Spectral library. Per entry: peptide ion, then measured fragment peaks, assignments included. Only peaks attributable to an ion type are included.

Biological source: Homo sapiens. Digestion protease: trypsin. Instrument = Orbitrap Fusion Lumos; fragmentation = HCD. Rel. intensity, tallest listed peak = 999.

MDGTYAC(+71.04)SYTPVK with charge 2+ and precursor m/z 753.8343
129.102 = 95 y1-H2O, 130.086 = 69 y1-NH3, 136.076 = 269 imm. Y, 147.113 = 226 y1, 169.133 = 124 PV-CO internal,
197.128 = 140 PV internal, 219.080 = 169 a2, 237.124 = 68 TY-CO internal, 246.181 = 73 y2, 247.075 = 353 b2,
256.093 = 116 DGT-H2O internal, 265.119 = 47 TY internal, 274.104 = 126 DGT internal, 304.096 = 224 b3, 304.131 = 82 GTY-H2O internal,
322.139 = 45 GTY internal, 325.224 = 53 y3-H2O, 343.235 = 958 y3, 377.150 = 71 a4, 387.134 = 206 b4-H2O,
405.146 = 106 b4, 426.274 = 45 y4-H2O, 444.283 = 332 y4, 526.199 = 64 C(+71.04)SYT internal, 694.378 = 318 y6,
868.425 = 750 y7, 921.443 = 75 y8-H2O, 939.463 = 999 y8, 1084.521 = 50 y9-H2O, 1102.524 = 700 y9,
1203.579 = 132 y10, 1242.578 = 45 y11-H2O, 1260.593 = 279 y11, 1357.619 = 51 y12-H2O, 1375.616 = 185 y12
Match confidence: 0.90